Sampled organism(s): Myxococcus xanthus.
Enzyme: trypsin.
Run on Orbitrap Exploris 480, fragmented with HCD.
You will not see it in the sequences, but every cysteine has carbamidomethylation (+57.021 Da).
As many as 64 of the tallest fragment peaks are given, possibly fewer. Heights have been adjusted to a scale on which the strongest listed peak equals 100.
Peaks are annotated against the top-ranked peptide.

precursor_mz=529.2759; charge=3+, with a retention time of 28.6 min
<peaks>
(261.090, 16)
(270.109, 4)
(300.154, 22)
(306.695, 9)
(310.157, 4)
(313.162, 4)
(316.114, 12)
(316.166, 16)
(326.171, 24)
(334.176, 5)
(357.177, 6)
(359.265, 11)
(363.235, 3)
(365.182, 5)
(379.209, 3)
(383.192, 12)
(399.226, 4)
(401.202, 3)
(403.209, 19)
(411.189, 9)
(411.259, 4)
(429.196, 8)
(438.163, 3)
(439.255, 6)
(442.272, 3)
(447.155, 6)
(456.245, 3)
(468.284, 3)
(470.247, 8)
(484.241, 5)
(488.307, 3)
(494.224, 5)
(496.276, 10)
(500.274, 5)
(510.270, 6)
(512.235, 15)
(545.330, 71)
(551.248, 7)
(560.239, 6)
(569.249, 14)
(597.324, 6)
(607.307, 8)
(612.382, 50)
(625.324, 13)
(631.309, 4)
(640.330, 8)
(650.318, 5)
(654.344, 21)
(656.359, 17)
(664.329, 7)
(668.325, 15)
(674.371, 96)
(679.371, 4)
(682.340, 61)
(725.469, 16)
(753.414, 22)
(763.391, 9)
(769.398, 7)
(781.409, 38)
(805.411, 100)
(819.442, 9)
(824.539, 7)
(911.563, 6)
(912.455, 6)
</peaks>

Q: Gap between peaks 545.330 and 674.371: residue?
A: The observed gap, 129.041, agrees with the residue mass of glutamate (E), 129.043.

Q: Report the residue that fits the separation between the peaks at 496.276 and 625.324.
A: Gap of 129.048 observed, consistent with residue mass 129.043 for glutamate (E).

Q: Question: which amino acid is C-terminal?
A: Lysine (K)

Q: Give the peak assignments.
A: 359.27 [y3]; 488.31 [y4]; 545.33 [y5]; 674.37 [y6]; 805.41 [y7]; 403.21 [y7++]; 326.17 [b3]; 439.26 [b4]; 496.28 [b5]; 625.32 [b6]; 682.34 [b7]; 781.41 [b8]; 912.46 [b9]; 656.36 [y6-H2O]; 607.31 [b6-H2O]; 664.33 [b7-H2O]; 763.39 [b8-H2O]; 411.26 [a4]; 468.28 [a5]; 597.32 [a6]; 654.34 [a7]; 753.41 [a8]; 261.09 [internal ME]; 300.15 [internal LGE]; 316.11 [internal EGE]; 357.18 [internal LGEG]; 383.19 [internal PDLG]; 399.23 [internal GELV]; 429.20 [internal EGEL]; 447.16 [internal MEGE]; 512.24 [internal PDLGE]

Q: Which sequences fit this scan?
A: LPDLGEGVMEGELVK - 98%

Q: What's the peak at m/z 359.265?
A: That's y3 at m/z 359.265, in other words the last 3 residues (LVK), charge 1+.

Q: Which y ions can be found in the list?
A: y3, y4, y5, y6 and y7.